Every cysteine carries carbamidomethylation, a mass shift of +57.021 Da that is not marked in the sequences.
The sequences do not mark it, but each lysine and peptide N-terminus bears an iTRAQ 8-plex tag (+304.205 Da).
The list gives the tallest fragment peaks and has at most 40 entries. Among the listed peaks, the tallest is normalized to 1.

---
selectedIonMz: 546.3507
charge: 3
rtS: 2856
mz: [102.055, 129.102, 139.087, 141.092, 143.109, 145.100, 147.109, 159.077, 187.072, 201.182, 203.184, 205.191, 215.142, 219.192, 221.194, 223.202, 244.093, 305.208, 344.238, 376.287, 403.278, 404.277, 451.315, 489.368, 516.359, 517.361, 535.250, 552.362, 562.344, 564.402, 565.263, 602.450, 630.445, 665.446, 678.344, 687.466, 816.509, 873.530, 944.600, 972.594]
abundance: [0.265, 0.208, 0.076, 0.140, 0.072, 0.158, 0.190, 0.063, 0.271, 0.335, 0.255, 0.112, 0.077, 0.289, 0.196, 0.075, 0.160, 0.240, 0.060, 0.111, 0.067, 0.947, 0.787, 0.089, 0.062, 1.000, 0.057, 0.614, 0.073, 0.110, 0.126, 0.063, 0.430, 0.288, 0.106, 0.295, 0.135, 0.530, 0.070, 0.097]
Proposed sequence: VLLGEGVLTK
Probability correct: 70%
Other candidates: VLIGEGVLTK (30%)
I/L variants: identical fragment masses.
Measured neutral mass: 1636.030 Da
Annotated peaks (best match): {"y1": 451.315, "y2": 552.362, "y3": 665.446, "b1": 404.277, "b2": 517.361, "b3": 630.445, "b4": 687.466, "b5": 816.509, "b6": 873.530, "b7": 972.594, "a1": 376.287, "a2": 489.368, "a3": 602.450, "a7": 944.600, "int. GE-CO": 159.077, "int. GE": 187.072, "int. GEG": 244.093, "immonium E": 102.055, "whole tag": 305.208}

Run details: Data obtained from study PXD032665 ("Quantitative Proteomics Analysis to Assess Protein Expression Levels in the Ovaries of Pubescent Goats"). The biological material was derived from Capra hircus. The sample: strain: Anhui white goat; material: ovary; itraq mix: prepubertal and pubertal ovaries. The sample was digested using trypsin. Instrument: Q Exactive HF.